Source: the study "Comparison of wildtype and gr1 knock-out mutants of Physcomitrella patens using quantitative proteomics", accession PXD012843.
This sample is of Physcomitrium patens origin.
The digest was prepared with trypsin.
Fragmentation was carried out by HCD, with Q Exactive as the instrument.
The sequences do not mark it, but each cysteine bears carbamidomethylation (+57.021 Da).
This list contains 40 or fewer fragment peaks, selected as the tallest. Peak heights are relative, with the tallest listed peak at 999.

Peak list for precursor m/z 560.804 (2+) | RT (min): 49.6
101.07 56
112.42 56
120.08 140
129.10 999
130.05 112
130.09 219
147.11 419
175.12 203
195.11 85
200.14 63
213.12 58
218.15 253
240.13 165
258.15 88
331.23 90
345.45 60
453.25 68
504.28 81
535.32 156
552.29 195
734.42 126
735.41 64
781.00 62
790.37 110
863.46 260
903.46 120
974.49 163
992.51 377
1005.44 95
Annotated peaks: 147.11 y1, 218.15 y2, 331.23 y3, 535.32 y5, 734.42 y7, 863.46 y8, 258.15 b2, 790.37 b7, 903.46 b8, 974.49 b9, 129.10 y1-H2O, 130.09 y1-NH3, 200.14 y2-H2O, 240.13 b2-H2O, 552.29 precursor-NH3²⁺, 101.07 Imm-Q, 120.08 Imm-F
Rank 1: KEEAQGFLAK, probability 99%
Modifications: none; Chemical formula: C50H81N13O16; Calculated mass: 1119.5924 Da; Neutral mass: 1119.593 Da; Stretches of unproven order: K1-E2, A4-Q5, G6-F7